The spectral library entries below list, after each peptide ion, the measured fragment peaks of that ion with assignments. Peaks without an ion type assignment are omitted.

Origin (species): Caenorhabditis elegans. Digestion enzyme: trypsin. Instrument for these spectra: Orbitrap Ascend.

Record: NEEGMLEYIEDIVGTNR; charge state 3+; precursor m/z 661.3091
<pre>
- 136.076/41 <immonium Y>
- 175.119/14 <y1>
- 216.098/10 <a2>
- 226.082/5 <b2-H2O>
- 243.133/8 <int. LE>
- 244.092/10 <b2>
- 245.077/8 <int. ED>
- 358.161/8 <int. IED>
- 373.134/6 <b3>
- 390.210/15 <y3>
- 406.198/7 <int. LEY>
- 429.221/7 <y4-H2O>
- 430.203/5 <y4-NH3>
- 447.231/100 <y4>
- 521.225/9 <int. YIED>
- 528.289/6 <y5-H2O>
- 546.299/89 <y5>
- 561.197/8 <b5>
- 659.383/18 <y6>
- 674.278/9 <b6>
- 774.411/44 <y7>
- 786.299/13 <b7-NH3>
- 803.323/24 <b7>
- 885.445/10 <y8-H2O>
- 886.433/8 <y8-NH3>
- 903.453/64 <y8>
- 949.360/12 <b8-NH3>
- 966.387/22 <b8>
- 1016.537/11 <y9>
- 1079.472/8 <b9>
- 1080.469/8 <b9 M+1>
- 1179.595/7 <y10>
- 1323.535/22 <b11>
- 1436.627/6 <b12>
</pre>
Posterior probability: 99%

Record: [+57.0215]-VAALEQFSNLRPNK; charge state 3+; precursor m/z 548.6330
<pre>
- 102.055/3 <immonium E>
- 120.081/17 <immonium F>
- 129.102/79 <a1>
- 147.113/4 <y1>
- 157.134/8 <int. AL-CO>
- 185.128/4 <int. AL>
- 200.139/53 <a2>
- 215.139/3 <int. LE-CO>
- 228.134/22 <b2>
- 240.098/3 <int. EQ-H2O>
- 243.134/3 <int. LE>
- 258.108/4 <int. EQ>
- 299.171/15 <b3>
- 314.171/3 <int. ALE>
- 358.208/9 <y3>
- 412.256/4 <b4>
- 488.273/3 <y8++>
- 514.309/7 <y4>
- 543.789/6 <y9-NH3++>
- 552.301/8 <y9++>
- 607.817/8 <y10-H2O++>
- 616.823/21 <y10++>
- 627.391/5 <y5>
- 673.365/28 <y11++>
- 699.875/3 <y12-H2O++>
- 700.373/6 <y12-NH3++>
- 708.883/100 <y12++>
- 741.436/8 <y6>
- 744.401/47 <y13++>
- 744.903/50 <y13++ M+1>
- 811.441/3 <y7-NH3>
- 828.468/23 <y7>
- 958.510/3 <y8-NH3>
- 975.538/21 <y8>
- 1086.563/3 <y9-NH3>
- 1103.595/9 <y9>
- 1232.641/5 <y10>
</pre>
Posterior probability: 85%

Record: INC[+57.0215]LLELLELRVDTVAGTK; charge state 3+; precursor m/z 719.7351
<pre>
- 129.102/7 <y1-H2O>
- 133.043/7 <immonium C(cam)>
- 147.113/7 <y1>
- 173.129/4 <int. TV-CO>
- 183.113/11 <int. TV-H2O>
- 200.140/4 <a2>
- 201.123/4 <int. TV>
- 211.108/11 <b2-NH3>
- 228.134/28 <b2>
- 243.134/4 <int. LE>
- 246.126/9 <int. C[+57.0215]L-CO>
- 248.160/4 <y2>
- 274.122/5 <int. C[+57.0215]L>
- 275.081/9 <int. NC[+57.0215]>
- 305.182/6 <y3>
- 360.171/4 <a3>
- 371.139/4 <b3-NH3>
- 376.220/7 <y4>
- 388.165/32 <b3>
- 501.250/9 <b4>
- 530.313/7 <y10++>
- 576.334/8 <y6>
- 594.833/15 <y11++>
- 644.026/4 <y17+++>
- 644.362/7 <y17+++ M+1>
- 651.374/17 <y12++>
- 682.039/8 <y18+++>
- 707.916/22 <y13++>
- 713.728/6 <prec-H2O+++>
- 714.066/11 <prec-NH3+++>
- 763.435/7 <y14-H2O++>
- 772.438/74 <y14++>
- 790.427/4 <y8>
- 828.980/100 <y15++>
- 885.522/51 <y16++>
- 965.537/98 <y17++>
- 1014.042/8 <y18-NH3++>
- 1022.559/43 <y18++>
- 1188.662/4 <y11>
</pre>
Posterior probability: 99%

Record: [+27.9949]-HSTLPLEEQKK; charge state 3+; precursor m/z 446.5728
<pre>
- 102.055/15 <immonium E>
- 110.071/22 <immonium H>
- 129.102/49 <y1-H2O>
- 130.086/12 <y1-NH3>
- 147.113/12 <y1>
- 166.061/17 <b1>
- 275.208/12 <y2>
- 282.643/10 <b5++>
- 322.174/11 <y5-H2O++>
- 336.130/49 <b3-H2O>
- 354.141/33 <b3>
- 403.266/10 <y3>
- 427.243/10 <y7-H2O++>
- 436.247/39 <y7++>
- 439.229/19 <a4>
- 440.570/41 <prec-H2O+++>
- 449.214/75 <b4-H2O>
- 467.225/99 <b4>
- 514.298/13 <y4-H2O>
- 532.309/34 <y4>
- 564.277/15 <b5>
- 661.352/100 <y5>
- 774.435/41 <y6>
- 871.488/25 <y7>
</pre>
Posterior probability: 85%

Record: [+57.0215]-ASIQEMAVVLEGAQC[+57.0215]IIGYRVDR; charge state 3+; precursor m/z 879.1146
<pre>
- 175.119/18 <y1>
- 188.103/7 <a2>
- 198.087/39 <b2-H2O>
- 216.098/26 <b2>
- 242.149/5 <int. IQ>
- 258.108/6 <int. QE>
- 311.171/29 <b3-H2O>
- 329.182/5 <b3>
- 389.150/4 <int. QEM>
- 457.241/4 <b4>
- 586.282/19 <b5>
- 704.361/23 <y12++>
- 717.323/7 <b6>
- 768.883/15 <y13++>
- 788.362/11 <b7>
- 825.423/26 <y14++>
- 874.958/46 <y15++>
- 924.492/45 <y16++>
- 960.011/50 <y17++>
- 1025.534/50 <y18++>
- 1026.034/74 <y18++ M+1>
- 1090.054/73 <y19++>
- 1145.076/11 <y20-H2O++>
- 1145.572/29 <y20-NH3++>
- 1154.082/100 <y20++>
- 1210.625/52 <y21++>
- 1245.634/5 <y22-NH3++>
- 1254.136/17 <y22++>
- 1254.643/29 <y22++ M+1>
- 1519.732/5 <y13-NH3>
</pre>
Posterior probability: 85%